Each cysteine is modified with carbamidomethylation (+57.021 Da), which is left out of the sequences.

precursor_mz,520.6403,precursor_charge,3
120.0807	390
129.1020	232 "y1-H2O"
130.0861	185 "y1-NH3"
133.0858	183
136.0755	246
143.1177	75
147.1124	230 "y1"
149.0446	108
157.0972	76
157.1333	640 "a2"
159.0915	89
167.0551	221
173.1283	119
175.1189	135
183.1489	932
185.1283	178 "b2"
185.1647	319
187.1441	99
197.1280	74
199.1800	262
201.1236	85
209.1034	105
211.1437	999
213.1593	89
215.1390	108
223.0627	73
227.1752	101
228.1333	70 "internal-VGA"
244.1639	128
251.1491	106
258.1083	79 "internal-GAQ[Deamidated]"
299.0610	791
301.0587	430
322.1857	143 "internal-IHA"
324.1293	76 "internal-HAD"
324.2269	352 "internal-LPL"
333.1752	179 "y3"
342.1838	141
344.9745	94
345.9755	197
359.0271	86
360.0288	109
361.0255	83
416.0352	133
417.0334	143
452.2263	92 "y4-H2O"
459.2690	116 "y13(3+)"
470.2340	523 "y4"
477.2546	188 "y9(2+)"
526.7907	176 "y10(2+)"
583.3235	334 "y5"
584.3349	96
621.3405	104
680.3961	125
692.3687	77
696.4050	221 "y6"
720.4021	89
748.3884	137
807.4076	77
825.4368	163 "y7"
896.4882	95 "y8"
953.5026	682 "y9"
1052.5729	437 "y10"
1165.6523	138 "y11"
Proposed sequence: ALPLIVGAQ[Deamidated]LIHADK
Conf.: very strong, 99%
PTMs: deamidation on Q9 | Chemical formula: C72H122N18O20 | Calculated mass: 1558.9083 Da | Protein's organism: Homo sapiens | Measured neutral mass: 1558.899 Da | Order taken from the database: A1-L2, P3-L4, A13-D14

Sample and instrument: The sample analysed here came from Homo sapiens. Sample details: run type: fraction series; strain: HEK293; material: cells; dose: 250 µg peptide; fraction: 06. The protein sample was treated with trypsin for digestion. The fragmentation method was HCD.